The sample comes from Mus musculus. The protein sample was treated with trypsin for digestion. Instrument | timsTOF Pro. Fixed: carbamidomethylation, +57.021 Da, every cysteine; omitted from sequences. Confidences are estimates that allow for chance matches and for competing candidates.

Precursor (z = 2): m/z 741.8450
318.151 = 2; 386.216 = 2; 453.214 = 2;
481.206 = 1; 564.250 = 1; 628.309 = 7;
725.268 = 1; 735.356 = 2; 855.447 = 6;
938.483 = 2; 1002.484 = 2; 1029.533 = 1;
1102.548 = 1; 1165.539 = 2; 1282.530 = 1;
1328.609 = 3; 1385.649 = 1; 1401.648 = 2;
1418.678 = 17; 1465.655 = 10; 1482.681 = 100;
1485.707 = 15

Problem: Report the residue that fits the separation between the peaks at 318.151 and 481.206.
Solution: The gap comes to 163.055. The residue that fits is tyrosine (Y), residue mass 163.063.

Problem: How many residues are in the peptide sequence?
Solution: Length: 12 residues.

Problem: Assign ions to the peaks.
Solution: 318.151: b3, 386.216: y3, 453.214: a4, 481.206: b4, 564.250: b5-64, 628.309: y5, 725.268: b6-17, 855.447: y7, 938.483: y8-64, 1002.484: y8, 1165.539: y9, 1328.609: y10, 1385.649: y11, 1482.681: prec

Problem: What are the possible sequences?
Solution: {"PGYYM(+15.99)NLNQNPR": 0.99}

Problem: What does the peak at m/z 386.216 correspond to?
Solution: The annotation at m/z 386.216 is y3, which stands for the last 3 residues (NPR), charge 1+.

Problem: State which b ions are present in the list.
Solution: b3 and b4.

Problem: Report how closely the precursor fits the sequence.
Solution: Theoretical m/z = 741.8434, thus error = +2.2 ppm.

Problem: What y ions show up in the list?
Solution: y3, y5, y7, y8, y9, y10 and y11.